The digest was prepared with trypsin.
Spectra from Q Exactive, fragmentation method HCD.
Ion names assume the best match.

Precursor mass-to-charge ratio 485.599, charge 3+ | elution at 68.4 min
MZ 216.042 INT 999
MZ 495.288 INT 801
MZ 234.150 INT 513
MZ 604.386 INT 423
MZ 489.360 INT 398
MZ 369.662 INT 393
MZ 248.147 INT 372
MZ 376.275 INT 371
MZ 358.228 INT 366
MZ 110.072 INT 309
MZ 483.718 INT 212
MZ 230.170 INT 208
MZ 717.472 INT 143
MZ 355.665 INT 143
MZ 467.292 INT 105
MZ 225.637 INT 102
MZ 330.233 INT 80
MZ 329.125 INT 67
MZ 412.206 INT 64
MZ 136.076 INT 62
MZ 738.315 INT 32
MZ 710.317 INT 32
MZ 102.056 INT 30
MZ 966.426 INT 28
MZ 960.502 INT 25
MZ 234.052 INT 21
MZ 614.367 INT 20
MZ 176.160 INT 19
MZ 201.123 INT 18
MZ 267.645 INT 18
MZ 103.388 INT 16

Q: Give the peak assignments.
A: 376.275 = y1 +K(+229.16), 489.360 = y2 +L, 604.386 = y3 +D, 717.472 = y4 +I, 960.502 = y5 +Y(+79.97), 358.228 = b1 +(+229.16)-Q, 495.288 = b2 +H, 248.147 = b2²⁺, 738.315 = b3 +Y(+79.97), 369.662 = b3²⁺, 966.426 = b5 +ID, 483.718 = b5²⁺, 330.233 = a1, 467.292 = a2, 710.317 = a3, 110.072 = immonium H, 136.076 = immonium Y, 216.042 = immonium Y(ph), 230.170 = intact tag

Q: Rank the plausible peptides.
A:
  (+229.16)-QHY(+79.97)IDLK(+229.16) (secure, 99%)